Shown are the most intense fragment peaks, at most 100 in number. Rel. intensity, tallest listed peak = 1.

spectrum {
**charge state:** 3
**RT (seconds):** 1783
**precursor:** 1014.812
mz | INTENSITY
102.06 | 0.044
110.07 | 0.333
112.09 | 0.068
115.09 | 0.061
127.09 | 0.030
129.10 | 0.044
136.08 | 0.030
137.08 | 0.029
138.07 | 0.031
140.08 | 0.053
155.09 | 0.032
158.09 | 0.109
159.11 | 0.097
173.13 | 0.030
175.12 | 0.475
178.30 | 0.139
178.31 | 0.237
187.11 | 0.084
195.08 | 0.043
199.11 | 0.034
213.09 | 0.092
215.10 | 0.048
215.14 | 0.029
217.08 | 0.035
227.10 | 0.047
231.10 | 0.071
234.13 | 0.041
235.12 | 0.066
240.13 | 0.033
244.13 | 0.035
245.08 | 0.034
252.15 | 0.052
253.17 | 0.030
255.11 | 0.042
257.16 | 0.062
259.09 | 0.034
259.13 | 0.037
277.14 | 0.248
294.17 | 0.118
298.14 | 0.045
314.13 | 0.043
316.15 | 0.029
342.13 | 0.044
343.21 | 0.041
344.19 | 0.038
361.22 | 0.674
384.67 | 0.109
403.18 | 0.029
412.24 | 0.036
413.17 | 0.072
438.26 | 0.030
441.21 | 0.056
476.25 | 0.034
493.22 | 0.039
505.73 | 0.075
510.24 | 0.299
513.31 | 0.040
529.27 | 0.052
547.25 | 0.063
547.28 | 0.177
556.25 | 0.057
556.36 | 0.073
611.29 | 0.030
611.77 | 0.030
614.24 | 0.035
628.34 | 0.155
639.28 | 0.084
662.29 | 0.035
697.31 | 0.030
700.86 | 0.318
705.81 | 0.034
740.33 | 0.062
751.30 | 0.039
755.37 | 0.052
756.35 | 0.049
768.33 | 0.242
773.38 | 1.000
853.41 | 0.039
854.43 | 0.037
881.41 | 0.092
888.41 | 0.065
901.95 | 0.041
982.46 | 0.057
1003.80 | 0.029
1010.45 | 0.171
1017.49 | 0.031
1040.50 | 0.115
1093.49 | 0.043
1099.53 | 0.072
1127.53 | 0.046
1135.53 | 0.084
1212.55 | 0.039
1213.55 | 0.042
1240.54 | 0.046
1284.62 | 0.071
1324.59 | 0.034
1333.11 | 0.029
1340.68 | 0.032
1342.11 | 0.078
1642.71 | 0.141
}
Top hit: HRTDEEIETETSVDVGSLRDPEADSVR
Match confidence: firm, 99%
Other contenders: none in contention
Mods: none; Calculated mass: 3041.4174 Da; Bonds covered: 15 of 26; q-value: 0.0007; Organism: Scylla paramamosain; Measured neutral mass: 3041.414 Da
Fragment assignments:
y1: 175.12
y3: 361.22
y4: 476.25
y5: 547.28
y7: 773.38
y8: 888.41
y13²⁺: 700.86
y17²⁺: 901.95
b2: 294.17
b4: 510.24
b5: 639.28
b6: 768.33
b6²⁺: 384.67
b7: 881.41
b7²⁺: 441.21
b8: 1010.45
b8²⁺: 505.73
b9²⁺: 556.25
b10: 1240.54
b14: 1642.71
b20²⁺: 1135.53
y1-NH3: 158.09
y2-NH3: 257.16
y3-H2O: 343.21
y3-NH3: 344.19
y5-H2O: 529.27
y7-H2O: 755.37
y7-NH3: 756.35
y12-NH3: 1284.62
b2-NH3: 277.14
b4-NH3: 493.22
b6-NH3: 751.30
b9-H2O: 1093.49
b9-H2O²⁺: 547.25
b10-H2O²⁺: 611.77
b11-H2O²⁺: 662.29
b12-H2O²⁺: 705.81
b24-NH3²⁺: 1333.11
a5: 611.29
a6: 740.33
a7: 853.41
a8: 982.46
a10: 1212.55
SV-CO internal: 159.11
SV internal: 187.11
PE-CO internal: 199.11
DP internal: 213.09
VD internal: 215.10
TD internal: 217.08
PE internal: 227.10
ET internal: 231.10
VGS internal: 244.13
DE internal: 245.08
EE internal: 259.09
PEA internal: 298.14
DPE internal: 342.13
TSVD internal: 403.18
DPEA internal: 413.17
Imm-E: 102.06
Imm-H: 110.07
Imm-R-NH3: 112.09
a10 isotope: 1213.55

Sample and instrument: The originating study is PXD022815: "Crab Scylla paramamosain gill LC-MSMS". Source organism: Scylla paramamosain. Protease for the digest: trypsin. Spectra were recorded on Orbitrap Fusion Lumos using HCD fragmentation.